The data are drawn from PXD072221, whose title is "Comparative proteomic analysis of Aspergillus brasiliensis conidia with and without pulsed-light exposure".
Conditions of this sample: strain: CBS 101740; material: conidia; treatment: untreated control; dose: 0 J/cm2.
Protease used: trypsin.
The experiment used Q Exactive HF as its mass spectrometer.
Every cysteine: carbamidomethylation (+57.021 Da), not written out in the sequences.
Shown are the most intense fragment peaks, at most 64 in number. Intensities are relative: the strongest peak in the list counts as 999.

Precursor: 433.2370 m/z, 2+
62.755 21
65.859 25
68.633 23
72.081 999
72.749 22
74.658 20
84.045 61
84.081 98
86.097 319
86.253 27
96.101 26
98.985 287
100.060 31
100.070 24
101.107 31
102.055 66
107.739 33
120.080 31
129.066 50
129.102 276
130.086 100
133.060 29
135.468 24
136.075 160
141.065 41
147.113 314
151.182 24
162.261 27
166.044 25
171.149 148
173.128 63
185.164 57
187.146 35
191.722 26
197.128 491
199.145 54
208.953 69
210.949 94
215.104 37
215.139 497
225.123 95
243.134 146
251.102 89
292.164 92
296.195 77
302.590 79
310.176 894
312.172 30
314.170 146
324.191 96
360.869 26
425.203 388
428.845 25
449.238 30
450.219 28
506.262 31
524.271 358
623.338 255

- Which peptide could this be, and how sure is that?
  {"ELVVDYK": "99%"}

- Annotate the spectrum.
  72.081 Imm-V, 84.045 Imm-E-H2O, 84.081 Imm-K-NH3, 86.097 Imm-L/I, 101.107 Imm-K, 102.055 a1, 129.102 y1-H2O, 130.086 y1-NH3, 136.075 Imm-Y, 147.113 y1, 171.149 VV-CO internal, 199.145 VV internal, 215.104 VD internal, 215.139 a2, 225.123 b2-H2O, 243.134 b2, 292.164 y2-H2O, 310.176 y2, 312.172 y5 2+, 314.170 VVD internal, 324.191 b3-H2O, 425.203 y3, 506.262 y4-H2O, 524.271 y4, 623.338 y5

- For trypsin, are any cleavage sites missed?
  It has none.

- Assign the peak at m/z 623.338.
  The peak at m/z 623.338 belongs to y5, i.e. the last 5 residues (VVDYK), charge 1+.